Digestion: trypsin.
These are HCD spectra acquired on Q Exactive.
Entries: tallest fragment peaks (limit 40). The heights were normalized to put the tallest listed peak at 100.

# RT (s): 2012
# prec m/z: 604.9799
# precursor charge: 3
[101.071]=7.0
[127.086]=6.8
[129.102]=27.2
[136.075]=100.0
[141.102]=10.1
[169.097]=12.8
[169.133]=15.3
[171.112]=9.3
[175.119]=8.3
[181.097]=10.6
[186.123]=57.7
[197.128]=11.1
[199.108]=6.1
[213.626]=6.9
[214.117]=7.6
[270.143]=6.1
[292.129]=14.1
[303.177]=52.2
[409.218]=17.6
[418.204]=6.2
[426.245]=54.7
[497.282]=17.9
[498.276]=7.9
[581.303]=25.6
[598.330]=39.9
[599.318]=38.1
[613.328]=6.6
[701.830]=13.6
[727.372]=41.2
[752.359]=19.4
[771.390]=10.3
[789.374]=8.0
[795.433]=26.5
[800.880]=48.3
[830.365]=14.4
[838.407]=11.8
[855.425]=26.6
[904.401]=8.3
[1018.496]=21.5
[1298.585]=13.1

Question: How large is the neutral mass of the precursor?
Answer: 1811.918 Da, from (m/z − 1.00728) × 3.

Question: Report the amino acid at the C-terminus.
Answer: R, that is, arginine.

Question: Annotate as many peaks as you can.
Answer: Y immonium 136.08; y4 426.25; y7 727.37; y6 598.33; b6 599.32; y8 855.43; b8 795.43; b6-H2O 581.30; y9 1018.50; y5 497.28; b4-H2O 409.22; int PV-CO 169.13; int YQ 292.13; int PA 169.10; y8-NH3 838.41; int PV 197.13; int TP-H2O 181.10; b15(2+) 771.39; int PA-CO 141.10; int TP-CO 171.11; y1 175.12; b4(2+) 214.12; Q immonium 101.07; y4(2+) 213.63; int TP 199.11; int PAT 270.14

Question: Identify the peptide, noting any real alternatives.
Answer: KNSPATPVYQETAPGPR
Estimated probability: 0.99
Runners-up: none found